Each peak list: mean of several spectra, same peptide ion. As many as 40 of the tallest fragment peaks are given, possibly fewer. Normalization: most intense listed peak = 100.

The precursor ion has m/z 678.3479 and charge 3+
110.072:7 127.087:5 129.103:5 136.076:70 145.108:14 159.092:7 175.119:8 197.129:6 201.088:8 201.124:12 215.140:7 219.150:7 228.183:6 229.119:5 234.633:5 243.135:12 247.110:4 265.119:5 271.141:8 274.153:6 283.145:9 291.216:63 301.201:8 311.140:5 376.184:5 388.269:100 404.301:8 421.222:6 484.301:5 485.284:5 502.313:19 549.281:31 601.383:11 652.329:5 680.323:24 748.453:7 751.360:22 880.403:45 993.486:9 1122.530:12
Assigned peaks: y1 at 291.216, y2 at 388.269, y3 at 502.313, y4 at 601.383, y5 at 748.453, b1 at 274.153, b2 at 421.222, b3 at 549.281, b4 at 680.323, b5 at 751.360, b6 at 880.403, b7 at 993.486, b8 at 1122.530, y3-H2O at 484.301, y3-NH3 at 485.284, a4 at 652.329, internal-AE at 201.088, internal-EI-CO at 215.140, internal-EI at 243.135, internal-YF-CO at 283.145, internal-YF at 311.140, immonium Y at 136.076, cleaved tag at 145.108
Top hit: [iTRAQ4plex]-EFQMAEIEYFVNPK[iTRAQ4plex]
ID confidence: 99%
Modified residues: an iTRAQ 4-plex tag on the N-terminus and an iTRAQ 4-plex tag on K14 | Elemental formula: C89[13C]6H141N19[15N]2O26S | Calculated monoisotopic mass: 2032.0219 Da | Explained intensity: 82% | Order taken from the database: none

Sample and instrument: The sample material stems from Plasmodium falciparum. Fragmentation by HCD.